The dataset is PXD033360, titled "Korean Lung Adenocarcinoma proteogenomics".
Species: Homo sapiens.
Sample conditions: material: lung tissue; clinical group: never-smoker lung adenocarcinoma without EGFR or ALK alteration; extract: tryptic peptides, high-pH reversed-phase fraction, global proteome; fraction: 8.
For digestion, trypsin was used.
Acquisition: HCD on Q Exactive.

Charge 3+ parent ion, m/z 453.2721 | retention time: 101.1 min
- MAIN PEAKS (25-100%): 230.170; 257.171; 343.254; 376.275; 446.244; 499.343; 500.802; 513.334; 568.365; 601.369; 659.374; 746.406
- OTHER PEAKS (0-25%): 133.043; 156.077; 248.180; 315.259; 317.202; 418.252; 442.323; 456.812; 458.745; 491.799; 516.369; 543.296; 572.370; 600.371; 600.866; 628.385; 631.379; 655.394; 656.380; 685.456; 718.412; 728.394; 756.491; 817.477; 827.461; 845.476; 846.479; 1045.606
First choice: (tmt)-IVGC(cam)SVHK(tmt)
Assignment confidence: very strong
Lower-ranked matches: none
Formula: C54[13C]8H106N14[15N]2O15S
Monoisotopic mass: 1356.7953 Da
Mass error: -0.6 ppm
Share of listed intensity explained: 67%
Backbone bonds with an ion: 7 of 7
Assignments: 376.275 y1+; 513.334 y2+; 257.171 y2++; 458.745 y6++; 343.254 b1+; 442.323 b2+; 499.343 b3+; 659.374 b4+; 746.406 b5+; 845.476 b6+; 728.394 b5-H2O+; 827.461 b6-H2O+; 315.259 a1+; 631.379 a4+; 718.412 a5+; 817.477 a6+; 133.043 C(cam) immonium; 230.170 cleaved tag; 846.479 b6+ 13C